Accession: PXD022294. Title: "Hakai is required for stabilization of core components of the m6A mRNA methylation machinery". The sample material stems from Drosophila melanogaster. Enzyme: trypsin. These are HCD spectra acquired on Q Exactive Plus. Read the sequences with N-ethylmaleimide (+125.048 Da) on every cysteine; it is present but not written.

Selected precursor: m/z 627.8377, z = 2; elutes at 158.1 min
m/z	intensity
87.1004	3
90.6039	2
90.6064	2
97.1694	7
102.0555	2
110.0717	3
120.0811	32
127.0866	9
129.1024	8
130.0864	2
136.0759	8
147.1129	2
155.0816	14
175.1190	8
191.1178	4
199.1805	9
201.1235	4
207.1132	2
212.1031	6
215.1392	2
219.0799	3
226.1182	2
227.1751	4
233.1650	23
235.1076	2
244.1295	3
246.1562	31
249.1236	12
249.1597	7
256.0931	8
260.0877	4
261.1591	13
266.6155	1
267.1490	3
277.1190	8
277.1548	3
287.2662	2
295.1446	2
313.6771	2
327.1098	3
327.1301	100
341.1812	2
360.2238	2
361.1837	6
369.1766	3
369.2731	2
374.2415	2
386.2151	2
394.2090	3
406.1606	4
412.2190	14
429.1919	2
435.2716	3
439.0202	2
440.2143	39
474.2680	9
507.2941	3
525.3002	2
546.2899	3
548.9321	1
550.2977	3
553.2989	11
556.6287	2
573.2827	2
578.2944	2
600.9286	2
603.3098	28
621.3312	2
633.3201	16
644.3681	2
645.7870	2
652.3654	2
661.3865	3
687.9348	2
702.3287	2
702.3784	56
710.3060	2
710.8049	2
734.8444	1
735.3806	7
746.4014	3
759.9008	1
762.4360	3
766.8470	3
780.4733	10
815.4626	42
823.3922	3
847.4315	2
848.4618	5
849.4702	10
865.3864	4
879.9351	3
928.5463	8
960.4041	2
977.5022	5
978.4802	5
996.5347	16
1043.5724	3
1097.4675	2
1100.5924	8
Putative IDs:
1) (+26)-AGGDLLVELDAR - 90%
Calculated mass: 1253.6616 Da
Precursor error: -0.6 ppm
Matched intensity: 55%
Backbone bonds with an ion: 10 of 11
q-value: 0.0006
Source protein: A-kinase anchor protein 200 (Akap200, Q9VLL3)
Protein positions: 703-714
Measured neutral mass: 1253.661 Da
Residues the ladder does not order: A1-G2
Annotated peaks: 102.0555 E immonium, 127.0866 a(2), 155.0816 b(2), 175.1190 y(1), 199.1805 internal LL-28, 212.1031 b(3), 227.1751 internal LL, 246.1562 y(2), 327.1301 b(4), 361.1837 y(3), 412.2190 a(5), 440.2143 b(5), 474.2680 y(4), 525.3002 a(6), 553.2989 b(6), 603.3098 y(5), 652.3654 b(7), 702.3784 y(6), 815.4626 y(7), 928.5463 y(8), 1043.5724 y(9), 1100.5924 y(10)